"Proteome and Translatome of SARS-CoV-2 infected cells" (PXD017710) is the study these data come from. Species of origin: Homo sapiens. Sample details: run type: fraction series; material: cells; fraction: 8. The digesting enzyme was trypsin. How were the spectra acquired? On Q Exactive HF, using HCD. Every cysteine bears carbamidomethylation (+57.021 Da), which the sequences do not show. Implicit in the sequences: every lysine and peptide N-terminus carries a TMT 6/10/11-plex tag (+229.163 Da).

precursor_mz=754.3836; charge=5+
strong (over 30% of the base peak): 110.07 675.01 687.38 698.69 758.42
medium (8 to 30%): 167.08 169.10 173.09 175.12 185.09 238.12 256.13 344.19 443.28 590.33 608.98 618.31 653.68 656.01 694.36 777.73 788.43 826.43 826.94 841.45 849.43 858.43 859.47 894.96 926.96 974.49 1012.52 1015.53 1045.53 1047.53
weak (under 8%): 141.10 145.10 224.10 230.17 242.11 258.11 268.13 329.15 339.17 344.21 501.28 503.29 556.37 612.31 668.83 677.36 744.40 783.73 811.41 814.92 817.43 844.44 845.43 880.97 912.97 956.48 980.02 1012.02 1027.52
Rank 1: NVLSDSRPAM(ox)APGSSHLGAPASTTTAADATPSGSLAR - 99%
Modifications: oxidation on M10
Molecular formula: C153[13C]4H260N47[15N]O57S
Monoisotopic mass: 3766.8747 Da
Mass error: +1.8 ppm
Bond coverage: 21 of 36
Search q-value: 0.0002
Protein match: Coronin-1B (CORO1B, Q9BR76)
Protein's organism: Homo sapiens
Neutral mass: 3766.882 Da
Marked peaks:
110.07 H immonium
141.10 int PA-CO
145.10 int TA-CO
167.08 int PS-H2O
169.10 int PA
173.09 int TA
175.12 y1
185.09 int PS
224.10 int PGS-H2O
230.17 intact tag
238.12 int PAS-H2O
242.11 int PGS
256.13 int PAS
258.11 int AAD
329.15 int PGSS
344.19 y7++
344.21 b1
443.28 b2
501.28 b7++
503.29 y5
556.37 b3
590.33 y6
618.31 b16+++
656.01 b17+++
675.01 b18+++
687.38 y7
694.36 b11++
698.69 b19+++
758.42 b5
783.73 b22+++
788.43 y8
814.92 b14++
841.45 y9-H2O
849.43 b15-H2O++
858.43 b15++
859.47 y9
926.96 b16++
956.48 y10-H2O
974.49 y10
1012.02 b18++
1012.52 b18++ M+1
1027.52 y11-H2O
1045.53 y11
1047.53 b19++